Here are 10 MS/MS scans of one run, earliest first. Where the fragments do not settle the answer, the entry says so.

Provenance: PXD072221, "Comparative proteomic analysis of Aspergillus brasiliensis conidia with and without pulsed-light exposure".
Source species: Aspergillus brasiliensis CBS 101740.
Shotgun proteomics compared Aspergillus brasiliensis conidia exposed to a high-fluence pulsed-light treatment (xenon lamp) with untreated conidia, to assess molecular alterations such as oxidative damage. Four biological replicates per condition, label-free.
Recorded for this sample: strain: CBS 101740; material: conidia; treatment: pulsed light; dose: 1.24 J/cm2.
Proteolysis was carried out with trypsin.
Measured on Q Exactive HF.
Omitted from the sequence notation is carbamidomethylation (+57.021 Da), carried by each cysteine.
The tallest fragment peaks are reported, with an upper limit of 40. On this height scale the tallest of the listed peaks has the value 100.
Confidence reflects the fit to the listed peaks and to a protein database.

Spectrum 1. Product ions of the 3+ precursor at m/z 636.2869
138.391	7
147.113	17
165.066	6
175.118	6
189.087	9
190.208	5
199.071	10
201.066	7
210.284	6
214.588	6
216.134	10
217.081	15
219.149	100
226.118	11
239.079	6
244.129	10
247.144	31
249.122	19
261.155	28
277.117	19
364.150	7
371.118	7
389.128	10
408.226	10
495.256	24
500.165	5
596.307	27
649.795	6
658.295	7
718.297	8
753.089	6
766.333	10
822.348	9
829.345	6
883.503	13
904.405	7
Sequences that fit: {"VFESEGDSKNW(+31.99)TSFNK": "80%"}
Fragment matches: 147.113 = y1, 189.087 = int(TS), 199.071 = int(ES-H2O), 216.134 = int(SK), 217.081 = int(ES), 219.149 = a2, 244.129 = y2-NH3, 247.144 = b2, 249.122 = int(FE-CO), 261.155 = y2, 277.117 = int(FE), 364.150 = int(FES), 389.128 = int(SEGD), 408.226 = y3, 495.256 = y4, 596.307 = y5, 649.795 = y11-NH3^2, 658.295 = y11^2, 766.333 = y13^2, 822.348 = y14-NH3^2, 904.405 = y15^2

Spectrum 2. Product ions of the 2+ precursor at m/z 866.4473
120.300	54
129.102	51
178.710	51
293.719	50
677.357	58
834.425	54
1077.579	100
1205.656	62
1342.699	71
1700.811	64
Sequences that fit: {"M(+15.99)LQHQSISIYELPR via the M+1 peak": "90%"}
Calculated monoisotopic mass: 1729.8821 Da
Fragment matches: 677.357 = y5, 1077.579 = y9, 1205.656 = y10, 1342.699 = y11

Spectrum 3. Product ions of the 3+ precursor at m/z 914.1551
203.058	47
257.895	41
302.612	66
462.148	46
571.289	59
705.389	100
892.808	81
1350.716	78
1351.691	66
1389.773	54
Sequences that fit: unassigned

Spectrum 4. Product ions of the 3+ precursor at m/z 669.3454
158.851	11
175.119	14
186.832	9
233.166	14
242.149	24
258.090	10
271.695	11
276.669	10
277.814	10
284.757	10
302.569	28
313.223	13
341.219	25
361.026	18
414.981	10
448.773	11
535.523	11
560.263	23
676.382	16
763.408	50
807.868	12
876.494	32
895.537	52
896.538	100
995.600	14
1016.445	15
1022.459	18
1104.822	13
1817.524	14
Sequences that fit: {"GKDQANPSAM(+15.99)ILSGSMLLR via the M+1 peak": "90%"}
Calculated monoisotopic mass: 2004.0132 Da
Fragment matches: 175.119 = y1, 676.382 = y6, 763.408 = y7, 876.494 = y8, 1016.445 = b10

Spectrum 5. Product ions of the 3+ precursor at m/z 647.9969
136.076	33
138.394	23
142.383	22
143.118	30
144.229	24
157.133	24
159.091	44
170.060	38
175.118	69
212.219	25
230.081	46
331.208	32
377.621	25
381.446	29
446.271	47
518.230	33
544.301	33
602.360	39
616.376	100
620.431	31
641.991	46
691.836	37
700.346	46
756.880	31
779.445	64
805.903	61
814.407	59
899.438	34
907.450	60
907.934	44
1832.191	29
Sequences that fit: {"KWDIPELDKYGIISAR plus a calcium ion in place of two protons (+37.947 Da), site not determined": "90%"}
Fragment matches: 136.076 = Imm-Y, 159.091 = Imm-W, 175.118 = y1, 446.271 = y4, 518.230 = b8^2, 616.376 = y6, 641.991 = parent-H2O^3, 691.836 = y12-NH3^2, 700.346 = y12^2, 756.880 = y13^2, 779.445 = y7, 805.903 = y14-NH3^2, 814.407 = y14^2, 907.450 = y15^2

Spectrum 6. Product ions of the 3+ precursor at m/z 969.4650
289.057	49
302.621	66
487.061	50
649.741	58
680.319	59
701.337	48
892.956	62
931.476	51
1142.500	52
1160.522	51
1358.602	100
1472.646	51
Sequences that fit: {"LKDSVDCLLLM(+15.99)QNPTGGFTEYETTR via the M+2 peak": "60%"}
Fragment matches: 1142.500 = y10-H2O, 1160.522 = y10, 1358.602 = y12, 1472.646 = y13

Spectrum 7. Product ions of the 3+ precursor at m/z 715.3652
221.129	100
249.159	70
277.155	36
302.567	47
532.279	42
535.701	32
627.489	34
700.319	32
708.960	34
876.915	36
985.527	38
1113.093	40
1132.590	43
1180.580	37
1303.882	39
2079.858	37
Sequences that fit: {"IYISGDTLM(+15.99)FDDLKEIPR via the M+2 peak": "60%"}
Fragment matches: 249.159 = a2, 277.155 = b2, 876.915 = y15^2, 985.527 = y8, 1132.590 = y9

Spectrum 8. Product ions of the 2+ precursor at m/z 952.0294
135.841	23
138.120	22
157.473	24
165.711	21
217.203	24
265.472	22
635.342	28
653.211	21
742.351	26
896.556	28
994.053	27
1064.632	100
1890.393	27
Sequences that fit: {"FNGSFVSVPAPQLGAVAIK via the M+1 peak": "60%"}
Fragment matches: 896.556 = y9, 1064.632 = y11

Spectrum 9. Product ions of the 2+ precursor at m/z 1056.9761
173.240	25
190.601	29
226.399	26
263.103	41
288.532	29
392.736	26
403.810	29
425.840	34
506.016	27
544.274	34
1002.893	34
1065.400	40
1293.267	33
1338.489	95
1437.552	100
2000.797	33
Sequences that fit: {"DFVSLIVSWDESEGDEER via the M+1 peak": "60%"}
Fragment matches: 263.103 = b2, 544.274 = b5-H2O, 1065.400 = y9, 1338.489 = y11, 1437.552 = y12

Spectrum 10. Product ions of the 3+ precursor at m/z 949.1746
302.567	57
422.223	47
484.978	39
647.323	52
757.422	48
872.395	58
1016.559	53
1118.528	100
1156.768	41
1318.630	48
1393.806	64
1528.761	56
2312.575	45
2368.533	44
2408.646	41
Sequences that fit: {"ALVQLSYAIGVAEPLSIFVETYGTSSK via the M+2 peak": "60%"}
Fragment matches: 422.223 = y4, 757.422 = b7-H2O, 872.395 = y8, 1016.559 = b10, 1118.528 = y10, 1318.630 = y12, 1528.761 = y14